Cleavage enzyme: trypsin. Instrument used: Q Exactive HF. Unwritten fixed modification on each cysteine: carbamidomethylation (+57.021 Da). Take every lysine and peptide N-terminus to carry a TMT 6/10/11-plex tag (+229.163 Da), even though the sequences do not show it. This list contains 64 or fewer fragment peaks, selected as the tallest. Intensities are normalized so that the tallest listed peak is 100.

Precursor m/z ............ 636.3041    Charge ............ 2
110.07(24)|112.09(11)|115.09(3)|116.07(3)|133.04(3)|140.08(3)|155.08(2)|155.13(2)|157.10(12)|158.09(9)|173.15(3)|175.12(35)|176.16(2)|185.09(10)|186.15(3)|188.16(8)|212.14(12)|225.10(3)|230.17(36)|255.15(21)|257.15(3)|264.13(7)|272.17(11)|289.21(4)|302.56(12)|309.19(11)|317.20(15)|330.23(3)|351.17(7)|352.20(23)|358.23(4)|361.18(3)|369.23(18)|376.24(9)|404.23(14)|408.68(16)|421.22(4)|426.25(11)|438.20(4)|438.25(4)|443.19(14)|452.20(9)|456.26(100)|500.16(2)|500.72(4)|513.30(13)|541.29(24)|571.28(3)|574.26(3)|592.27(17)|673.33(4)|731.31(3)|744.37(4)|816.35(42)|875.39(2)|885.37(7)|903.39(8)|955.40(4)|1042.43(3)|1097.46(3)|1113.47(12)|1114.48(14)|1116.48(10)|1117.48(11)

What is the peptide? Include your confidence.
1. SSHCDSPPR	99%

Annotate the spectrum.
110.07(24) [imm. H]|112.09(11) [imm. R-17]|115.09(3) [unknown]|116.07(3) [unknown]|133.04(3) [imm. C(cam)]|140.08(3) [unknown]|155.08(2) [unknown]|155.13(2) [unknown]|157.10(12) [SP-28 internal]|158.09(9) [y(1)-17]|173.15(3) [unknown]|175.12(35) [y(1)]|176.16(2) [unknown]|185.09(10) [SP internal]|186.15(3) [unknown]|188.16(8) [unknown]|212.14(12) [unknown]|225.10(3) [SH internal]|230.17(36) [intact tag]|255.15(21) [y(2)-17]|257.15(3) [unknown]|264.13(7) [unknown]|272.17(11) [y(2)]|289.21(4) [a(1)]|302.56(12) [unknown]|309.19(11) [unknown]|317.20(15) [b(1)]|330.23(3) [unknown]|351.17(7) [b(4)(2+)]|352.20(23) [y(3)-17]|358.23(4) [unknown]|361.18(3) [unknown]|369.23(18) [y(3)]|376.24(9) [a(2)]|404.23(14) [b(2)]|408.68(16) [b(5)(2+)]|421.22(4) [unknown]|426.25(11) [unknown]|438.20(4) [unknown]|438.25(4) [y(4)-18]|443.19(14) [b(6)-18(2+)]|452.20(9) [b(6)(2+)]|456.26(100) [y(4)]|500.16(2) [SHCD internal]|500.72(4) [b(7)(2+)]|513.30(13) [a(3)]|541.29(24) [b(3)]|571.28(3) [y(5)]|574.26(3) [unknown]|592.27(17) [unknown]|673.33(4) [unknown]|731.31(3) [y(6)]|744.37(4) [unknown]|816.35(42) [b(5)]|875.39(2) [a(6)]|885.37(7) [b(6)-18]|903.39(8) [b(6)]|955.40(4) [y(8)]|1042.43(3) [unknown]|1097.46(3) [unknown]|1113.47(12) [unknown]|1114.48(14) [unknown]|1116.48(10) [unknown]|1117.48(11) [unknown]

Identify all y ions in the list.
y1, y2, y3, y4, y5, y6 and y8.

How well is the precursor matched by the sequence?
The m/z calculates to 636.3036, so the error is +0.7 ppm.

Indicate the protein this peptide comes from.
BCL2/adenovirus E1B 19 kDa protein-interacting protein 3 (Bnip3, O55003), residues 55 to 63.